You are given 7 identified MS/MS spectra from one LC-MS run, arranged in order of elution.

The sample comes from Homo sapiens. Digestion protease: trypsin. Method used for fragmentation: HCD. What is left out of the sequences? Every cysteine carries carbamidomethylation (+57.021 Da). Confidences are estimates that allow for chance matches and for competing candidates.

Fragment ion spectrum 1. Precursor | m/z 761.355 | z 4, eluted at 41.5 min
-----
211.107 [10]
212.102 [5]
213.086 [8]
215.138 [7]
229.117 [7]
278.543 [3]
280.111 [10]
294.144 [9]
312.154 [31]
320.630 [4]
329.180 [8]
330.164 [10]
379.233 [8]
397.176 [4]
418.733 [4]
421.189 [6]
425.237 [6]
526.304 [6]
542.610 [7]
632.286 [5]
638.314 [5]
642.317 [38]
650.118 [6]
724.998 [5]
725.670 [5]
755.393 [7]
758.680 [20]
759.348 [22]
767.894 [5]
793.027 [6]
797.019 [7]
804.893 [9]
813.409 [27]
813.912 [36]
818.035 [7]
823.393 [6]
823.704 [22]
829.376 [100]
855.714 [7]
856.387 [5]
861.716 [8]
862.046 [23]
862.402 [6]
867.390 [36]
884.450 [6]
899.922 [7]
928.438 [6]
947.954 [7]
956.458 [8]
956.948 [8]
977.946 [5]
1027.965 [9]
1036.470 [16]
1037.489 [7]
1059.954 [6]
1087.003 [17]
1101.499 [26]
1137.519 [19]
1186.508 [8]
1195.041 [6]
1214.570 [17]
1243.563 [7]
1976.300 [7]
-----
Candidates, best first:
* EVTINPDTTCGNDWVCEHRWRQIR (prob. 90%)
Assigned peaks:
| m/z | ion |
|---|---|
| 211.107 | b2-H2O |
| 212.102 | int. NP |
| 213.086 | int. PD |
| 215.138 | int. TI |
| 229.117 | b2 |
| 312.154 | b3-H2O |
| 329.180 | int. TIN |
| 330.164 | b3 |
| 425.237 | b4-H2O |
| 526.304 | y7^2+ |
| 542.610 | y11^3+ |
| 724.998 | y16^3+ |
| 758.680 | y17^3+ |
| 797.019 | y18^3+ |
| 804.893 | y11-NH3^2+ |
| 813.409 | y11^2+ |
| 813.912 | y11^2+ 13C |
| 829.376 | y19^3+ |
| 862.402 | y12-NH3^2+ |
| 867.390 | y20^3+ |
| 947.954 | y14-NH3^2+ |
| 956.458 | y14^2+ |
| 1027.965 | y15-NH3^2+ |
| 1036.470 | y15^2+ |
| 1087.003 | y16^2+ |
| 1137.519 | y17^2+ |
| 1186.508 | y18-NH3^2+ |
| 1195.041 | y18^2+ |
| 1243.563 | y19^2+ |

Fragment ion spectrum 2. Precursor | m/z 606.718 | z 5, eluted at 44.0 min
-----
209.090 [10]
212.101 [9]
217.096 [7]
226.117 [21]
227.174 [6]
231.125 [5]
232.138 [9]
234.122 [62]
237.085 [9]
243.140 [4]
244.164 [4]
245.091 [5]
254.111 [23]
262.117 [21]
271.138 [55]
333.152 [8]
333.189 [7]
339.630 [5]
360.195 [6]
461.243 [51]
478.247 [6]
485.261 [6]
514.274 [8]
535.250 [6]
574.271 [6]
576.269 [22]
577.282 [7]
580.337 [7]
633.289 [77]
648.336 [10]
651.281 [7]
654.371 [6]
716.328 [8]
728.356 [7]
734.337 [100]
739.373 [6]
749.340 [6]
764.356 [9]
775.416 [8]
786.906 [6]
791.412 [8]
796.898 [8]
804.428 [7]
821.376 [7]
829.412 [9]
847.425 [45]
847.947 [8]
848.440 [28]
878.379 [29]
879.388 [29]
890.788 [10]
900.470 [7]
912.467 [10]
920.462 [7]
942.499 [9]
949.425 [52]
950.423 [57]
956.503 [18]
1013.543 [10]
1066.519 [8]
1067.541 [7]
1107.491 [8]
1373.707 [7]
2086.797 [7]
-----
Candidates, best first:
* NGVAQEPVHLDSPAIKHQFLLTGDTQGR isolated at M+1 (prob. 90%)
Assigned peaks:
| m/z | ion |
|---|---|
| 227.174 | int. LL |
| 231.125 | y4^2+ |
| 232.138 | y2 |
| 243.140 | a3 |
| 254.111 | b3-NH3 |
| 271.138 | b3 |
| 360.195 | y3 |
| 461.243 | y4 |
| 576.269 | y5 |
| 633.289 | y6 |
| 716.328 | y7-H2O |
| 734.337 | y7 |
| 829.412 | y8-H2O |
| 847.425 | y8 |
| 942.499 | y9-H2O |

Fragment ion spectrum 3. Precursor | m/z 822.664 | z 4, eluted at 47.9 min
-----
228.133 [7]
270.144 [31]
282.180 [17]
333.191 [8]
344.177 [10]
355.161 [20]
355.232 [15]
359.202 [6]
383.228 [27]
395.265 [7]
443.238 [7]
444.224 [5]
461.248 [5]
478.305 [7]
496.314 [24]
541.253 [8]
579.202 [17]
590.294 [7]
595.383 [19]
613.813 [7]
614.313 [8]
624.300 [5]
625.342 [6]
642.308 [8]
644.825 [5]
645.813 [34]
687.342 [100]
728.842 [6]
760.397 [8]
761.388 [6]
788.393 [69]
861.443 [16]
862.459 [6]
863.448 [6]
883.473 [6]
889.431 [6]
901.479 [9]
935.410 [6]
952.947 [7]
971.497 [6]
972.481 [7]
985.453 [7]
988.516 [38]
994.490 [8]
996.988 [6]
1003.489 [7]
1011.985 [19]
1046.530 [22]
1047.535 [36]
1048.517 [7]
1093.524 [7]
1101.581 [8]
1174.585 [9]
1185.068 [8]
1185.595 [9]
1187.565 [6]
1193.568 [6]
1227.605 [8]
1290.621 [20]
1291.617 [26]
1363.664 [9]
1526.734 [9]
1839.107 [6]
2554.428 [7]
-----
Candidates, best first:
* AGVETTTPSKQSNNKYAASSYLSLTPEQWK isolated at M+1 (prob. 90%)
Assigned peaks:
| m/z | ion |
|---|---|
| 228.133 | b3 |
| 333.191 | y2 |
| 344.177 | y5^2+ |
| 355.161 | int. PEQ |
| 443.238 | y3-H2O |
| 444.224 | y3-NH3 |
| 461.248 | y3 |
| 541.253 | b6-H2O |
| 590.294 | y4 |
| 642.308 | b7-H2O |
| 687.342 | y5 |
| 788.393 | y6 |
| 883.473 | y7-H2O |
| 889.431 | b17^2+ |
| 901.479 | y7 |
| 971.497 | y8-NH3 |
| 972.481 | b10 |
| 988.516 | y8 |
| 1003.489 | b20-NH3^2+ |
| 1011.985 | b20^2+ |
| 1093.524 | b21^2+ |
| 1101.581 | y9 |
| 1185.068 | b23-NH3^2+ |
| 1193.568 | b23^2+ |
| 1291.617 | b25-H2O^2+ |
| 1526.734 | b15-NH3 |

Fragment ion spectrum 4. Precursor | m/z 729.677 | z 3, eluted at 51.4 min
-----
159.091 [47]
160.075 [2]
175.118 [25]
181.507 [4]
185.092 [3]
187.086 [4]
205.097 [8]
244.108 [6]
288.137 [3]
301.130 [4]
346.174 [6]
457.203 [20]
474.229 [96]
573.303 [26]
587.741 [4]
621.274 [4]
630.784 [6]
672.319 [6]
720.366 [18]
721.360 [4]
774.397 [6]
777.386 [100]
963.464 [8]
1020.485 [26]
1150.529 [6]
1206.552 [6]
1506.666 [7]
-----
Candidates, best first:
* (ac)-M(ox)SYLKNWGEGWGFVPSDR (prob. 90%)
Assigned peaks:
| m/z | ion |
|---|---|
| 159.091 | Imm-W |
| 175.118 | y1 |
| 185.092 | int. PS |
| 205.097 | int. GF |
| 244.108 | int. WG |
| 301.130 | int. NW |
| 457.203 | y4-NH3 |
| 474.229 | y4 |
| 720.366 | y6 |
| 777.386 | y7 |
| 963.464 | y8 |
| 1020.485 | y9 |
| 1206.552 | y11 |
| 1506.666 | y13 |

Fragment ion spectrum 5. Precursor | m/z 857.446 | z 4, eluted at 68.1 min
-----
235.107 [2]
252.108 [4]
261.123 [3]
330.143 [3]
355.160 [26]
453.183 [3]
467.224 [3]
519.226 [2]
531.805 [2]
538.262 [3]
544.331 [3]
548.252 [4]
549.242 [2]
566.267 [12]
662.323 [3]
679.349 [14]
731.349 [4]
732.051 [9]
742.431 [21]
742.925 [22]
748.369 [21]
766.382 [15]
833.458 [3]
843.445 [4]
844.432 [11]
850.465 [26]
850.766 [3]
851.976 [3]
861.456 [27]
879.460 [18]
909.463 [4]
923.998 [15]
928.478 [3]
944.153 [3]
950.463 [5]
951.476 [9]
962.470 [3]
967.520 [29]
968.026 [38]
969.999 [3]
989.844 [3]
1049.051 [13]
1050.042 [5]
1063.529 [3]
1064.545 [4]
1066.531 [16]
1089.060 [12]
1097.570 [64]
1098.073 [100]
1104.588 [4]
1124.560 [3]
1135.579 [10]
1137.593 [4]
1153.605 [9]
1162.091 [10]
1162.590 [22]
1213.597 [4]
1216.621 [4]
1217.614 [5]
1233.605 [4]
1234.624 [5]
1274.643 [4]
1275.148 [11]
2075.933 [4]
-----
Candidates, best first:
* NHNSLLSLPQEPYSFSEPAQQAMRKALTLR (prob. 90%)
Assigned peaks:
| m/z | ion |
|---|---|
| 235.107 | int. SF |
| 252.108 | b2 |
| 261.123 | int. PY |
| 355.160 | int. PQE |
| 453.183 | b4 |
| 548.252 | b5-H2O |
| 549.242 | b5-NH3 |
| 566.267 | b5 |
| 662.323 | b6-NH3 |
| 679.349 | b6 |
| 732.051 | y19^3+ |
| 742.431 | y13^2+ |
| 748.369 | b7-H2O |
| 766.382 | b7 |
| 850.465 | y15^2+ |
| 861.456 | b8-H2O |
| 879.460 | b8 |
| 923.998 | y16^2+ |
| 967.520 | y17^2+ |
| 968.026 | y17^2+ 13C |
| 1049.051 | y18^2+ |
| 1089.060 | y19-NH3^2+ |
| 1097.570 | y19^2+ |
| 1098.073 | y19^2+ 13C |
| 1104.588 | b10 |
| 1162.091 | y20^2+ |
| 1162.590 | y20^2+ 13C |
| 1217.614 | y21-NH3^2+ |
| 1233.605 | b11 |
| 1274.643 | y22^2+ |
| 1275.148 | y22^2+ 13C |

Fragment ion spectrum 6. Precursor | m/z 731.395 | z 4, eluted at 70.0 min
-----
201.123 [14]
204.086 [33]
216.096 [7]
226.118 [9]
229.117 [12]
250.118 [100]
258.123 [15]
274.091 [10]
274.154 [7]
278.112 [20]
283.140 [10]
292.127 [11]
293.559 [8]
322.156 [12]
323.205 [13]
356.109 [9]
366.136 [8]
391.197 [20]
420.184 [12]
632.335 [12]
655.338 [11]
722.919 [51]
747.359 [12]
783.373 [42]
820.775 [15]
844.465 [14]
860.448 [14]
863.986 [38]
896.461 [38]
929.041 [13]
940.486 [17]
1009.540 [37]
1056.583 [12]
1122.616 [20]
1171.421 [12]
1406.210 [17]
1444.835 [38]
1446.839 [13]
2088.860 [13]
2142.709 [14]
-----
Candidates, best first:
* NYLAWYQQKPGQPPKLLIYWASTR isolated at M+1 (prob. 85%)
Assigned peaks:
| m/z | ion |
|---|---|
| 226.118 | int. QP |
| 250.118 | a2 |
| 258.123 | int. AW |
| 278.112 | b2 |
| 283.140 | int. PGQ |
| 292.127 | int. YQ |
| 323.205 | int. PPK |
| 391.197 | b3 |
| 420.184 | int. YQQ |
| 722.919 | y12^2+ |
| 783.373 | y6 |
| 820.775 | y20^3+ |
| 844.465 | y21^3+ |
| 863.986 | y15^2+ |
| 896.461 | y7 |
| 1009.540 | y8 |
| 1122.616 | y9 |
| 1444.835 | y12 |

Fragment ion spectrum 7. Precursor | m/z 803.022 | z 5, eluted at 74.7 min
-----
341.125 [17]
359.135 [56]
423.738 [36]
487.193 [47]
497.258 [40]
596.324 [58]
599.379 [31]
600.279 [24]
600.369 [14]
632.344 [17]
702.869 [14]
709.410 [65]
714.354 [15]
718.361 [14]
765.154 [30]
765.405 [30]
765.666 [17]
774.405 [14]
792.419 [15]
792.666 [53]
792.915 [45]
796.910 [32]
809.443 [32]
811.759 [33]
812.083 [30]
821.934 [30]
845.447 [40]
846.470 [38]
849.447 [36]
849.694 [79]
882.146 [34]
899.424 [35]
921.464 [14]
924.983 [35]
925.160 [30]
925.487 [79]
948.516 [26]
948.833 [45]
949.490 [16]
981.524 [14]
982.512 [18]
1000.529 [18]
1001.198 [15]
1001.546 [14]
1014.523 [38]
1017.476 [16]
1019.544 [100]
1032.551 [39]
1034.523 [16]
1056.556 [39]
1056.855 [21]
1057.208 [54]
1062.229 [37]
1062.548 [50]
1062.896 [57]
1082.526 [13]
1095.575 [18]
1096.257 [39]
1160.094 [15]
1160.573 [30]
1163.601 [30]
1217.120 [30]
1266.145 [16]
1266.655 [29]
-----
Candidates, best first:
* DGWQLQVQGGVAQLVIKGARDSHAGLYMWHLVGHQR (prob. 90%)
Assigned peaks:
| m/z | ion |
|---|---|
| 341.125 | b3-H2O |
| 359.135 | b3 |
| 423.738 | y7^2+ |
| 487.193 | b4 |
| 497.258 | y4 |
| 596.324 | y5 |
| 600.279 | b5 |
| 709.410 | y6 |
| 846.470 | y7 |
| 882.146 | y23^3+ |
| 948.516 | y25^3+ |
| 981.524 | y26^3+ |
| 1000.529 | y27^3+ |
| 1019.544 | y28^3+ |
| 1032.551 | y8 |
| 1062.229 | y29^3+ |
| 1160.094 | y20^2+ |
| 1163.601 | y9 |